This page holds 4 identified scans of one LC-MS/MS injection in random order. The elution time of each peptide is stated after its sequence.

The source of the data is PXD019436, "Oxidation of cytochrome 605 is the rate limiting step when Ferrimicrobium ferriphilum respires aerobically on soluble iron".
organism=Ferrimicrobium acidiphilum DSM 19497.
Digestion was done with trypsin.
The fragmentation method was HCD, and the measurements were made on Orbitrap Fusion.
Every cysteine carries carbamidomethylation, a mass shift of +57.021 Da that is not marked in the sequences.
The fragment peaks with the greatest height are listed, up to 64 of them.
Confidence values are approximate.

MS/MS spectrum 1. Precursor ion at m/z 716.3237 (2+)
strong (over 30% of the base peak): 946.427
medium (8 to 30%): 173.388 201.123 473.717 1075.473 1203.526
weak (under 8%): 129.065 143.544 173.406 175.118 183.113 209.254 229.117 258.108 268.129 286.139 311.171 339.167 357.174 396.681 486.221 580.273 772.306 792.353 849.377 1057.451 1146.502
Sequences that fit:
1) EVGAEPGPDFEER: near certain, 99%
Ion assignments: internal GA (129.065) | y1 (175.118) | a2 (201.123) | b2 (229.117) | internal GAE (258.108) | b3-H2O (268.129) | b3 (286.139) | b4-H2O (339.167) | b4 (357.174) | y6²⁺ (396.681) | y8²⁺ (473.717) | b5 (486.221) | y4 (580.273) | y6 (792.353) | y7 (849.377) | y8 (946.427) | y9-H2O (1057.451) | y9 (1075.473) | y10 (1146.502) | y11 (1203.526)
Elution time: 25.2 minutes

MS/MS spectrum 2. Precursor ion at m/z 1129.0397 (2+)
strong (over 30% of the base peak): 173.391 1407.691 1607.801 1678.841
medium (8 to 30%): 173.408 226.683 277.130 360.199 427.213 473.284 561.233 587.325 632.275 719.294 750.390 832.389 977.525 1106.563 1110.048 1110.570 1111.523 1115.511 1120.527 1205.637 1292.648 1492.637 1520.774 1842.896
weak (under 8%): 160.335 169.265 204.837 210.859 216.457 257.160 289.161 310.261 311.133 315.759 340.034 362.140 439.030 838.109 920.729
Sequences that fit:
1) EAQSYASIDSVQ[+0.9840]NLYNLANR: near certain, 98%
Ion assignments: y2 (289.161) | b3-H2O (311.133) | y3 (360.199) | y4 (473.284) | b5-H2O (561.233) | y5 (587.325) | b6-H2O (632.275) | b7-H2O (719.294) | y6 (750.390) | b8-H2O (832.389) | y8 (977.525) | y9 (1106.563) | p-NH3²⁺ (1120.527) | y10 (1205.637) | y11 (1292.648) | y12 (1407.691) | y13 (1520.774) | y14 (1607.801) | y15 (1678.841)
Elution time: 39.1 minutes

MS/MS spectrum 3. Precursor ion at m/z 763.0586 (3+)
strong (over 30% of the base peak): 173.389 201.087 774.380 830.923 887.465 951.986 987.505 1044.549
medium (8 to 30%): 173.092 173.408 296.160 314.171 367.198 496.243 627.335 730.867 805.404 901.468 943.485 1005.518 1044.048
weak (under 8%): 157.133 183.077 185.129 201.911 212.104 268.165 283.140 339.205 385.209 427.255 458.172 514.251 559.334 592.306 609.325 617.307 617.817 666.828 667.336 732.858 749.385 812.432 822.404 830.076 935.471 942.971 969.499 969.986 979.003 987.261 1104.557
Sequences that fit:
1) Q[+0.9840]ALAEIISQVEALDMDEVRR: near certain, 99%
Ion assignments: internal AL-CO (157.133) | a2 (173.092) | b2-H2O (183.077) | internal AL (185.129) | b2 (201.087) | b3-H2O (296.160) | b3 (314.171) | b4-H2O (367.198) | b4 (385.209) | internal LAEI (427.255) | b5-H2O (496.243) | b5 (514.251) | y4 (559.334) | b6-H2O (609.325) | y10²⁺ (617.307) | b6 (627.335) | y11²⁺ (666.828) | y12²⁺ (730.867) | y13²⁺ (774.380) | y6 (805.404) | y14-NH3²⁺ (822.404) | y14²⁺ (830.923) | y15²⁺ (887.465) | y16-H2O²⁺ (942.971) | y16-NH3²⁺ (943.485) | y16²⁺ (951.986) | y17-NH3²⁺ (979.003) | y17²⁺ (987.505) | y18²⁺ (1044.048) | y18²⁺ isotope (1044.549) | y9 (1104.557)
Elution time: 45.5 minutes

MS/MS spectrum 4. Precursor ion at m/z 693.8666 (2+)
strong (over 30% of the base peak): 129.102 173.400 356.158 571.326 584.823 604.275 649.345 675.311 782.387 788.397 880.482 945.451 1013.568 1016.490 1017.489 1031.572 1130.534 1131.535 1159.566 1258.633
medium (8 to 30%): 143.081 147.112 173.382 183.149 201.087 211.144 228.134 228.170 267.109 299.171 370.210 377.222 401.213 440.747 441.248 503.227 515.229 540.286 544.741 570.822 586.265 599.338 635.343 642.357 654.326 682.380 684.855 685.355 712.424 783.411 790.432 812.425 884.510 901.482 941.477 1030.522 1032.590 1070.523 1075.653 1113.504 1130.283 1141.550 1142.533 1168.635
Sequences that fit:
1) KVEEILATFHEA: near certain, 99%
Ion assignments: y2-H2O (201.087) | b2-NH3 (211.144) | b2 (228.170) | internal HE (267.109) | y3 (356.158) | y4 (503.227) | internal TFHE (515.229) | b10²⁺ (584.823) | y5-H2O (586.265) | b5 (599.338) | y5 (604.275) | b11²⁺ (649.345) | y6 (675.311) | p-NH3²⁺ (685.355) | b6 (712.424) | y7 (788.397) | b8 (884.510) | y8 (901.482) | b9-H2O (1013.568) | y9 (1030.522) | b9 (1031.572) | y10-H2O (1141.550) | y10 (1159.566) | b10 (1168.635) | y11 (1258.633)
Elution time: 30.1 minutes